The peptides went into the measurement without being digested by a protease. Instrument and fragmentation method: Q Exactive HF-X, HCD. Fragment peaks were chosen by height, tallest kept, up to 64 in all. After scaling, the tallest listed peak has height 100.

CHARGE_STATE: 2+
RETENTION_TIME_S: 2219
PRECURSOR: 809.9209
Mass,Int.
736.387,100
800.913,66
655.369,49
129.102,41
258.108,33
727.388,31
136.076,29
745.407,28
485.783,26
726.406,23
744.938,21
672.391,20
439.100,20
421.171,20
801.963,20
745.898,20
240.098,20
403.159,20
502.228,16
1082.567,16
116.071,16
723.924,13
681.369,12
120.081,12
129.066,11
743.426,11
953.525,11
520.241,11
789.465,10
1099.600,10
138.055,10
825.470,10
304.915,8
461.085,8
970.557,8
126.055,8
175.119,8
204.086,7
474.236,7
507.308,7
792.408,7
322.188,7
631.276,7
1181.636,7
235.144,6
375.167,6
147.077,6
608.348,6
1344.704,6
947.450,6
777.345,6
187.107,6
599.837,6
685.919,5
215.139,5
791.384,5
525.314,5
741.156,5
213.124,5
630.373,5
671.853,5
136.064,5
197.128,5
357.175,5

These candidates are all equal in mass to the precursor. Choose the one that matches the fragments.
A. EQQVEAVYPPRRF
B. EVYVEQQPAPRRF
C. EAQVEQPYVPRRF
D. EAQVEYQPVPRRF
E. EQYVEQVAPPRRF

(E)

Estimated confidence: very high, 99%
Fragment annotation:
y2+	322.188
y5+	672.391
y6+	743.426
y8+	970.557
y8++	485.783
y9+	1099.600
y10++	599.837
y11++	681.369
b2+	258.108
b3+	421.171
b4+	520.241
b6+	777.345
b8+	947.450
b12++	727.388
y5-NH3+	655.369
y6-NH3+	726.406
y7-NH3+	825.470
y8-NH3+	953.525
y9-NH3+	1082.567
y10-NH3+	1181.636
y11-NH3+	1344.704
y12-H2O++	736.387
b2-H2O+	240.098
b3-H2O+	403.159
b4-H2O+	502.228
b5-H2O+	631.276
parent-H2O++	800.913
int(VEQ)	357.175
immonium F	120.081
immonium Y	136.076